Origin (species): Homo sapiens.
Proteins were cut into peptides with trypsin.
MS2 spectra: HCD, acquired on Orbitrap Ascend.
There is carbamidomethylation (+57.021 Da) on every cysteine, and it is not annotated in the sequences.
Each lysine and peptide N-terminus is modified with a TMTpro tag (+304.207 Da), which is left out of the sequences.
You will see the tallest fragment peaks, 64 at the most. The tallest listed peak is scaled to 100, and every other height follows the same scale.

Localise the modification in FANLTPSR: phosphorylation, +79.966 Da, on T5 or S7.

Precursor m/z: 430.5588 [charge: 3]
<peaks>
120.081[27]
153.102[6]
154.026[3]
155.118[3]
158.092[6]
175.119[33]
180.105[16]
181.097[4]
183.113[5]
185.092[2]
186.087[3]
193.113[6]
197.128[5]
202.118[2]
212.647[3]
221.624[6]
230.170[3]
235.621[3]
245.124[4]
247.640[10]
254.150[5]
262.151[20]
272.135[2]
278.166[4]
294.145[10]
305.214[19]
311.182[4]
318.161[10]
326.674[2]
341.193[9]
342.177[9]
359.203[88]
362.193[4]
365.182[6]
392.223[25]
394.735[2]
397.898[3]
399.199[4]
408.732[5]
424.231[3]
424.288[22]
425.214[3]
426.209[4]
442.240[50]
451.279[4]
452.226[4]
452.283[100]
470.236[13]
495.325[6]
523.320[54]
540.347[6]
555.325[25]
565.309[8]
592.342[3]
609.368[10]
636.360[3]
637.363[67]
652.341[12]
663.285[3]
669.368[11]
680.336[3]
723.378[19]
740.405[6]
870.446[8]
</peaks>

The observation of y_3++ at 180.105, y_2 at 262.151 and y_3 at 359.203 is consistent with T5 and inconsistent with S7. site: T5 | peptide: FANLT(ph)PSR.

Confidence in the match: 99%
Fragment annotation: 175.119 [y_1] | 262.151 [y_2] | 359.203 [y_3] | 180.105 [y_3++] | 452.283 [b_1] | 523.320 [b_2] | 637.363 [b_3] | 158.092 [y_1-NH3] | 245.124 [y_2-NH3] | 341.193 [y_3-H2O] | 342.177 [y_3-NH3] | 442.240 [y_4-H3PO4] | 221.624 [y_4-H3PO4++] | 555.325 [y_5-H3PO4] | 278.166 [y_5-H3PO4++] | 669.368 [y_6-H3PO4] | 740.405 [y_7-H3PO4] | 424.288 [a_1] | 495.325 [a_2] | 609.368 [a_3] | 397.898 [precursor-H3PO4+++] | 185.092 [internal-PS] | 186.087 [internal-AN] | 120.081 [imm F] | 305.214 [intact tag]